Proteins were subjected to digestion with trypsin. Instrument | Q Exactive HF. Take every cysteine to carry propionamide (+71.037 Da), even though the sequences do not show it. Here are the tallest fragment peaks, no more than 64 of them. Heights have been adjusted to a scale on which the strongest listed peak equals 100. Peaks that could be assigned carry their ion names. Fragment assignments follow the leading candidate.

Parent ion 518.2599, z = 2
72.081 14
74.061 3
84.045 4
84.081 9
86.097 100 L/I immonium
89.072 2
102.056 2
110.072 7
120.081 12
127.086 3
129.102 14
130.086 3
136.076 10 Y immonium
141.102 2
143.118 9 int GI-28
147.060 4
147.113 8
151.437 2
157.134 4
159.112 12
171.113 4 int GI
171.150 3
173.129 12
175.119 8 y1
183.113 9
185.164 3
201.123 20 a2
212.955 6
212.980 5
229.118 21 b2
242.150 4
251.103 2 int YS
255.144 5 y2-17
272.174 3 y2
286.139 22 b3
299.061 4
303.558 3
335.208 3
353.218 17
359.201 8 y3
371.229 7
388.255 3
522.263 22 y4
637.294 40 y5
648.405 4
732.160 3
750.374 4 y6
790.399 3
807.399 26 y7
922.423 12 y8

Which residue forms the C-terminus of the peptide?
Arginine, symbol R.

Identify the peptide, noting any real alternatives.
LDGIDYSPR (99%)

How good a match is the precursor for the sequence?
By calculation the m/z is 518.2589, which means an error of +1.9 ppm.

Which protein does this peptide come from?
Kynurenine aminotransferase 1 (KYAT1, A0AAA9TKC4), residues 24 to 32.

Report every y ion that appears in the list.
y1, y2, y3, y4, y5, y6, y7 and y8.